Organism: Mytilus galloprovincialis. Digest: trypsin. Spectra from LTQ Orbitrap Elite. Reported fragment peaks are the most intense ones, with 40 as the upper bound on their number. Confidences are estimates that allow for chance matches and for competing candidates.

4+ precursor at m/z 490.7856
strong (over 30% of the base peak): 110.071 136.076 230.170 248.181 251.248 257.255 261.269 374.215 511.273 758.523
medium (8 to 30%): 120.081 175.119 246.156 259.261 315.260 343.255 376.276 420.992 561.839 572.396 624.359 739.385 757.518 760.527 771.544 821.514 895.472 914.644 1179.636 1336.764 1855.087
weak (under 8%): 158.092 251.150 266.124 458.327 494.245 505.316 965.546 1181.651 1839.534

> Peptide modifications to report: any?
Yes; a TMT 6/10/11-plex tag on the N-terminus and a TMT 6/10/11-plex tag on K1.

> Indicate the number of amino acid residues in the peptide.
13 residues in total.

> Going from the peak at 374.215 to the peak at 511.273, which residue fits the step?
Gap 137.058: histidine (H), residue mass 137.059.

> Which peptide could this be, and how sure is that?
[TMT6plex]-K[TMT6plex]LAMYGVDLHQAR
Match confidence: 98%

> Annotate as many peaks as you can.
175.119 y1, 246.156 y2, 374.215 y3, 511.273 y4, 624.359 y5, 739.385 y6, 895.472 y8, 771.544 b3, 561.839 b6++, 1336.764 b8, 158.092 y1-NH3, 494.245 y4-NH3, 110.071 imm H, 136.076 imm Y, 230.170 intact tag

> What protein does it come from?
Erythrocyte membrane protein band 4.1 (MGAL_10B088101, A0A8B6FT17), residues 378 to 390.

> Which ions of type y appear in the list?
y1, y2, y3, y4, y5, y6 and y8.

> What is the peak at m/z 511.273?
Assignment for m/z 511.273: y4, i.e. the last 4 residues (HQAR), charge 1+.